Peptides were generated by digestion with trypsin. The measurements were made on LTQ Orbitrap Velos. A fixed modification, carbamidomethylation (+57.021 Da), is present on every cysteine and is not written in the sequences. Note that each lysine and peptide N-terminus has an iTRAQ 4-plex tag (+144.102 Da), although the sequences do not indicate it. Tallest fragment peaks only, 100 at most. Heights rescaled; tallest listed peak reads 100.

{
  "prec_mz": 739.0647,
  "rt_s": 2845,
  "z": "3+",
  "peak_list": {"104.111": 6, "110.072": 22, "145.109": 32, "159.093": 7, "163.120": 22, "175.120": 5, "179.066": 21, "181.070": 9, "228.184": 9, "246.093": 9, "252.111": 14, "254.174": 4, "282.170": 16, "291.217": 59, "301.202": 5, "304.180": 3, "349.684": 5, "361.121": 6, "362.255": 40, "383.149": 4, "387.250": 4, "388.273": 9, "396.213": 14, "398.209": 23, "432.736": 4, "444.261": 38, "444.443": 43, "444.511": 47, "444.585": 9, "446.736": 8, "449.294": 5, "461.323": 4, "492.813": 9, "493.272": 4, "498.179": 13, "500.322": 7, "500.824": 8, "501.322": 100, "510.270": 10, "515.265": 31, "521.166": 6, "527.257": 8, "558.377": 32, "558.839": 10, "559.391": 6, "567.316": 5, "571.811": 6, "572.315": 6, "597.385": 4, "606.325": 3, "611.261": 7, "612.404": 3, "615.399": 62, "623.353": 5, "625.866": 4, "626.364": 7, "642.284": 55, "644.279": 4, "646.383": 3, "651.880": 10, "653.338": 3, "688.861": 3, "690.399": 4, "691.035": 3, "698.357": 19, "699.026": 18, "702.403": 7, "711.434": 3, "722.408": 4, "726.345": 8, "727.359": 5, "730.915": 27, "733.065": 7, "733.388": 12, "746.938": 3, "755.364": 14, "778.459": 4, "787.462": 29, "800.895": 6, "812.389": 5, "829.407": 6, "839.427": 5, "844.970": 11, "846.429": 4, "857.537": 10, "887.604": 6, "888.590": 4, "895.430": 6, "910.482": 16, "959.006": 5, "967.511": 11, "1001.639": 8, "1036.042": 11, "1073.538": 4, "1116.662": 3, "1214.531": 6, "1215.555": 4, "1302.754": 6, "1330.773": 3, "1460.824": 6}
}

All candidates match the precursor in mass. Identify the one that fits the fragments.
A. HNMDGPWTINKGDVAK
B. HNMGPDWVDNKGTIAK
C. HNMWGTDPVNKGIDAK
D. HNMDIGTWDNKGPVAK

Answer: D
Match counts for b and y ions: 11 for A, 8 for B, 8 for C and 28 for D.

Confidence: 0.99
Interpreted peaks:
501.32 y(7)^2+
615.40 y(5)
291.22 y(1)
642.28 b(4)
362.26 y(2)
558.38 y(4)
145.11 whole tag
787.46 y(12)^2+
730.92 y(11)^2+
110.07 imm. H
910.48 y(14)^2+
282.17 b(1)
396.21 b(2)
755.36 b(5)
733.39 precursor-17^3+
967.51 y(15)^2+
844.97 y(13)^2+
651.88 y(9)^2+
558.84 y(8)^2+
492.81 y(7)-17^2+
246.09 int. NM
527.26 b(3)
1001.64 y(7)
733.07 precursor-18^3+
159.09 imm. W
702.40 y(10)^2+
800.90 b(11)^2+
1214.53 b(9)
887.60 y(6)
361.12 int. NMD
895.43 b(7)-18
1302.75 y(9)
829.41 b(12)^2+
1460.82 y(11)
812.39 b(6)
959.01 y(15)-17^2+
254.17 a(1)
387.25 int. NK
461.32 y(3)
722.41 y(11)-17^2+
778.46 y(12)-18^2+
1116.66 y(8)